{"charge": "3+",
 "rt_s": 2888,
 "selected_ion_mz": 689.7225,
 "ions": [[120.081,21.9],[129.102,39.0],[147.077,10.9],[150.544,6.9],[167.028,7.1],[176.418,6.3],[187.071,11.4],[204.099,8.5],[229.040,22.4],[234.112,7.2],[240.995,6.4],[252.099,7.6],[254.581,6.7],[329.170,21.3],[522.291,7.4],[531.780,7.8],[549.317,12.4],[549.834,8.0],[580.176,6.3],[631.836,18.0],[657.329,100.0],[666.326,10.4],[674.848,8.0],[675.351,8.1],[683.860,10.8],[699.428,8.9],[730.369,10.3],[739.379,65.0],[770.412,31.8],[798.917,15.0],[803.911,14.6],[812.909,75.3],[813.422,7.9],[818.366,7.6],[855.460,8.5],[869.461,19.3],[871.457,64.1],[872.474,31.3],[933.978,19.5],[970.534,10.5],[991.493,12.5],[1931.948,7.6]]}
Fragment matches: y6++ at 329.170 | b10++ at 549.317 | y6 at 657.329 | b6 at 699.428 | y7 at 770.412 | y8 at 871.457 | y9 at 970.534
Sequences that fit: {"KLKSELVANNVTLPAGEQR": "fairly high"}
PTMs: none
Mass error: -1.3 ppm
Explained intensity: 32%
Bonds covered: 5 of 18
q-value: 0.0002
Organism: Homo sapiens

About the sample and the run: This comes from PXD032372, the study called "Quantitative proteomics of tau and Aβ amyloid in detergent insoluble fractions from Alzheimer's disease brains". Biological source: Homo sapiens. Experimental condition: material: frontal cortex; clinical group: Alzheimer's disease. Digestion was done with Lys-N. Tandem mass spectra were obtained on Orbitrap Eclipse by means of HCD fragmentation.